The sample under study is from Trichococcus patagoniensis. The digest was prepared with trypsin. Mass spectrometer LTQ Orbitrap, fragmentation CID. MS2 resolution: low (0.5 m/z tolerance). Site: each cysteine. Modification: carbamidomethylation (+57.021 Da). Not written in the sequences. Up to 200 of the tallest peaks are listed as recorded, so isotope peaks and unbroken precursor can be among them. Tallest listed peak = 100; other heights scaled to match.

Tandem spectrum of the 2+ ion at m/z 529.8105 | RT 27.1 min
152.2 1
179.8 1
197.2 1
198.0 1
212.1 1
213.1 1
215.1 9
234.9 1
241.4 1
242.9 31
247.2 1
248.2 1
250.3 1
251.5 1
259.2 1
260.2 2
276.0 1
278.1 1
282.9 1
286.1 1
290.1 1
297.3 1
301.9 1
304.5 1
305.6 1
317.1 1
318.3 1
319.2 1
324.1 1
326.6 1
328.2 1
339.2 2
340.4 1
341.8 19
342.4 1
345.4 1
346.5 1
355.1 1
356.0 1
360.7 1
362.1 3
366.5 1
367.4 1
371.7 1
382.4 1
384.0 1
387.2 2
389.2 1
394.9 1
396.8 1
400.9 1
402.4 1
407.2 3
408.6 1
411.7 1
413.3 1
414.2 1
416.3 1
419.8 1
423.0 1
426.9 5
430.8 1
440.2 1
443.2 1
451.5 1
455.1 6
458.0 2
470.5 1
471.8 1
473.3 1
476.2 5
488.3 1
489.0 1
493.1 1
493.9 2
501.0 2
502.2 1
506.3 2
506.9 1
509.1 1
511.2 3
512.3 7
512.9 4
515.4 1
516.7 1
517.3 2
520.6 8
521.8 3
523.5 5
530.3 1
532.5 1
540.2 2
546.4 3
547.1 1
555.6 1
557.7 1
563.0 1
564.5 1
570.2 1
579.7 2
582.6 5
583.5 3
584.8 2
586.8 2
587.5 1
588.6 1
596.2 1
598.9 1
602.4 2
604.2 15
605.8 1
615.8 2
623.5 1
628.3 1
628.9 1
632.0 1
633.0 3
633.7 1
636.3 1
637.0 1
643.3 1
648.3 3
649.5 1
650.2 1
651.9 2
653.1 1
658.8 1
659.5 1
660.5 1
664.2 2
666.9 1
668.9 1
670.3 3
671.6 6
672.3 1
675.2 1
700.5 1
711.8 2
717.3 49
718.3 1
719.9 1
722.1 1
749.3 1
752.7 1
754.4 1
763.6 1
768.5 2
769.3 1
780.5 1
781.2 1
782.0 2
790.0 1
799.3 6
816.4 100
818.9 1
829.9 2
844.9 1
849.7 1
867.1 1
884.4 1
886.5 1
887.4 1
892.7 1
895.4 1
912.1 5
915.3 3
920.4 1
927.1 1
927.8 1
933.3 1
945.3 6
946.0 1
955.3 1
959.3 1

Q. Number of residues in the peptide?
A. 9 residues.

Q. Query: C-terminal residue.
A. Lysine, K.

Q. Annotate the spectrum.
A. 816.4 (y7) | 717.3 (y6) | 242.9 (b2) | 341.8 (b3) | 604.2 (y5) | 215.1 (a2) | 520.6 (parent-H2O^2) | 455.1 (b4) | 945.3 (y8) | 476.2 (y4) | 670.3 (b6) | 718.3 (y6 13C)

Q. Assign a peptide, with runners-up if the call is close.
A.
- LEVLQSELK [confident, 99%]

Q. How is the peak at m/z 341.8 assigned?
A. You are looking at b3 at m/z 341.8, which corresponds to the first 3 residues (LEV), charge 1+.

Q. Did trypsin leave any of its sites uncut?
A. None.

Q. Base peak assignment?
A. The signal at m/z 816.4 is annotated y7: the last 7 residues (VLQSELK), charge 1+.